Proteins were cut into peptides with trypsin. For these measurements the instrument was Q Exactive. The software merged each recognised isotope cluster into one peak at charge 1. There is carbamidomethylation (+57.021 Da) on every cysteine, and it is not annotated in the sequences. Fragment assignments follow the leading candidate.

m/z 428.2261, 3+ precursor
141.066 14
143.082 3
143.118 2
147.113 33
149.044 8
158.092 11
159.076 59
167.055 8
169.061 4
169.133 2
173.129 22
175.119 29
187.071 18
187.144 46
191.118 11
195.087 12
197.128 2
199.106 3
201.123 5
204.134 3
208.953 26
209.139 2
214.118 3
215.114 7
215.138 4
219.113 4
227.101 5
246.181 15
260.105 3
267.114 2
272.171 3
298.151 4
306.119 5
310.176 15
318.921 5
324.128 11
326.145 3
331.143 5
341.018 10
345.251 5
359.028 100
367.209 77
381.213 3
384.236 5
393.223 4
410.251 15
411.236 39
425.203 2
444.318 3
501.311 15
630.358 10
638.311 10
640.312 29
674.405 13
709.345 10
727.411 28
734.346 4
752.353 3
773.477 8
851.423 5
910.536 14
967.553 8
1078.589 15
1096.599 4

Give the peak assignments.
y1 +K	147.113
y2 +V	246.181
y3 +V	345.251
y3^2	173.129
y4 +V	444.318
y6 +TE	674.405
y7 +V	773.477
y8 +H	910.536
y9 +G	967.553
y10 +E	1096.599
b2 +DA	187.071
y10-H2O	1078.589
b2-H2O	169.061
a2	159.076
internal EGH-H2O	306.119
internal EGH	324.128

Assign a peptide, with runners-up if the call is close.
DAEGHVTEVVVK [almost certain, 99%]

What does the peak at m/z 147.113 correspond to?
m/z 147.113 is assigned as y1, that is, the last residue (K), charge 1+.

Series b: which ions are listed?
b2.

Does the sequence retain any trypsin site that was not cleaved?
Missed sites: 0.

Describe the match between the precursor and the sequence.
Calculated m/z 428.2261 implies an error of 0.0 ppm.